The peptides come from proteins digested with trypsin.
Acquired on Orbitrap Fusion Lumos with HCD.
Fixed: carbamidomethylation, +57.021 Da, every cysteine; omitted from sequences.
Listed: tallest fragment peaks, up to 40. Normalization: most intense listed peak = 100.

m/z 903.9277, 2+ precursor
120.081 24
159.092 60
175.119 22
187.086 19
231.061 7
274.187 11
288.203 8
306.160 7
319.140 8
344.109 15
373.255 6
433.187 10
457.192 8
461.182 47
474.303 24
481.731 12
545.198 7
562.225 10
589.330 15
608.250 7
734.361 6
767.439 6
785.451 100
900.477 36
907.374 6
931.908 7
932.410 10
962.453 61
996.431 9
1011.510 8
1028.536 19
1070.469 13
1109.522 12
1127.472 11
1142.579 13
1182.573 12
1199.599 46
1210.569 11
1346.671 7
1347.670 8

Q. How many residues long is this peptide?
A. Its length is 15 residues.

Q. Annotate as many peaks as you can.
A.
y7+	785.451
imm W	159.092
b3+	461.182
y11+	1199.599
y8+	900.477
y4+	474.303
imm F	120.081
y1+	175.119
y9+	1028.536
y5+	589.330
y10+	1142.579
y11-NH3+	1182.573
y2+	274.187
a3+	433.187
y12+ isotope	1347.670
y9-NH3+	1011.510
internal FGN	319.140
b4+	608.250
y12+	1346.671
b7+	907.374
y3+	373.255
y7-H2O+	767.439

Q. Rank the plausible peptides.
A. (-17.03)-QYWFGNQDPVDTVVR (very high)

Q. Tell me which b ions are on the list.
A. b3, b4 and b7.

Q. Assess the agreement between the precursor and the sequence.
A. Theoretical m/z = 903.9259, thus error = +2.0 ppm.